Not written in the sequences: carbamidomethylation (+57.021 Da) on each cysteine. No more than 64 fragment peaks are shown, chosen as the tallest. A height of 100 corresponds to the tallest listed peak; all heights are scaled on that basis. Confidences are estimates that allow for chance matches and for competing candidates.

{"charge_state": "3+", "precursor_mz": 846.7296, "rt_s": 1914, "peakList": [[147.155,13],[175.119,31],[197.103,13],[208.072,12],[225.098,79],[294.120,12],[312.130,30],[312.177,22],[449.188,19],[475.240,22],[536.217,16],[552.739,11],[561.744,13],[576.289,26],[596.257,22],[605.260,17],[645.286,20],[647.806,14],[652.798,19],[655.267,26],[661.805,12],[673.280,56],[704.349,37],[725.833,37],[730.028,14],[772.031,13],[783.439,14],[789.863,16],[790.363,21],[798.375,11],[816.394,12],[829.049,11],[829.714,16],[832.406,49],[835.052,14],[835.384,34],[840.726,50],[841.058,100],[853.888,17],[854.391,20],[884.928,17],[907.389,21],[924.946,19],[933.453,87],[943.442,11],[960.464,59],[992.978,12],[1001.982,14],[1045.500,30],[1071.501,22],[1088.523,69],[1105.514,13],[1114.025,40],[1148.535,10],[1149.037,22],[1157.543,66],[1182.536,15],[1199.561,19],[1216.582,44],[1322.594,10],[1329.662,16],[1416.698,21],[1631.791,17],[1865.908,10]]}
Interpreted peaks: precursor-NH3+++ 841.058, y15++ 933.453, b2+ 225.098, y8+ 1088.523, y19++ 1157.543, y7+ 960.464, b6+ 673.280, precursor-H2O+++ 840.726, y6+ 832.406, y9+ 1216.582, b13++ 725.833, y5+ 704.349, y1+ 175.119, y17++ 1045.500, b3+ 312.130, y4+ 576.289, b6-H2O+ 655.267, y2+ 312.177, y19-NH3++ 1149.037, b11-H2O++ 596.257, y8-NH3+ 1071.501, y3+ 475.240, y11+ 1416.698, b8+ 907.389, b14++ isotope 790.363, a6+ 645.286, b15++ isotope 854.391, y9-NH3+ 1199.561, y15-NH3++ 924.946, b12-H2O++ 652.798, b4+ 449.188, y14++ 884.928, b15++ 853.888, b11++ 605.260, y13+ 1631.791, b5+ 536.217, y10+ 1329.662, b14++ 789.863, b20++ 1182.536, y16++ 1001.982, a2+ 197.103, y18-NH3++ 1105.514, y19+++ 772.031, b10++ 561.744, b3-H2O+ 294.120, y16-H2O++ 992.978, y13++ 816.394, b12++ 661.805, b10-H2O++ 552.739, y7-NH3+ 943.442, y19-H2O++ 1148.535, b12+ 1322.594, y15+ 1865.908
Top hit: SHSHSHPHSQSLQQQQQTYHR, 99%
Calculated mass: 2537.1657 Da | Share of listed intensity explained: 88% | Bonds covered: 18 of 20 | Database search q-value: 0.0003 | Protein match: mRNA-binding protein PUF3 (PUF3, Q07807) | Protein positions: 494-514

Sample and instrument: Source species: Saccharomyces cerevisiae. Recorded for this sample: material: recombinant full-length Sgo1 with condensin holo-complex; treatment: BS3 crosslinking; extract: gel band, GluC then trypsin digest. The proteins had been digested by trypsin. Instrument = Orbitrap Fusion Lumos.